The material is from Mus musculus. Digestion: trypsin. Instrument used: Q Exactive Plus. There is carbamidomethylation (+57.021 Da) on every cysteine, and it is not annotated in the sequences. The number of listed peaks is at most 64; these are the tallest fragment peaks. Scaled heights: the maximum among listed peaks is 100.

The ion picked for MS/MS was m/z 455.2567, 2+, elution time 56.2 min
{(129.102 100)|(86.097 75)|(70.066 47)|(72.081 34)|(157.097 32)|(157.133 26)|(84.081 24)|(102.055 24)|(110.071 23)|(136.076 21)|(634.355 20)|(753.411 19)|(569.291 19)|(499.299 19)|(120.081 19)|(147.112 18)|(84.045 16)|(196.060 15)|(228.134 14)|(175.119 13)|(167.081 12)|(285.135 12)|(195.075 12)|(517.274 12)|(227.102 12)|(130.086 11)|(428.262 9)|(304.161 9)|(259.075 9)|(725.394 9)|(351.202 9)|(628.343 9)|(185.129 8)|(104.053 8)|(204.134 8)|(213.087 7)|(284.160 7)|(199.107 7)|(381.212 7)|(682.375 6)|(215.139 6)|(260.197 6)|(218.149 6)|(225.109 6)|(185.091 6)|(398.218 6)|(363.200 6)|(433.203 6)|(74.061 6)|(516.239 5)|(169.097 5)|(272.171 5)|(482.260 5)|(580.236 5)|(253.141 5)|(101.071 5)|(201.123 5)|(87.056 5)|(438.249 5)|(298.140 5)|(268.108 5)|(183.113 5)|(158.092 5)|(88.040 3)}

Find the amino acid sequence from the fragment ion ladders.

Neutral mass 908.499 Da (precursor m/z 455.2567, 2+).

The y ions, taken from the C-terminus, build up from water plus a proton (19.018):
y1 147.112: +128.094 = K
y2 218.149: +71.037 = A
y3 381.212: +163.063 = Y
y4 482.260: +101.048 = T
y5 569.291: +87.031 = S
y6 682.375: +113.084 = L/I
y7 753.411: +71.036 = A
Last y ion to whole peptide (MH+): 156.10 = perhaps R, or G + V (order unknown)

Starting from a proton (1.007), the b series reads from the N-terminus:
b 157.097: +156.090 = perhaps R, or G + V (order unknown)
b 228.134: +71.037 = A

Together the steps give <gap 156.090>ALSTYAK, with each open stretch written as its mass. L = Leu or Ile.

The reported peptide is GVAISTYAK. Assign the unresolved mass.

- GV: calculated 156.090, observed 156.090
Calculated mass 908.497 Da; observed 908.499 Da.

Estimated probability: 0.99
Annotation: 72.081 -> imm. V | 74.061 -> imm. T | 84.081 -> imm. K-NH3 | 86.097 -> imm. L/I | 129.102 -> a2 | 130.086 -> y1-NH3 | 136.076 -> imm. Y | 147.112 -> y1 | 157.097 -> b2 | 157.133 -> int. AI-CO | 185.129 -> int. AI | 201.123 -> y2-NH3 | 218.149 -> y2 | 228.134 -> b3 | 363.200 -> y3-H2O | 381.212 -> y3 | 482.260 -> y4 | 569.291 -> y5 | 682.375 -> y6 | 753.411 -> y7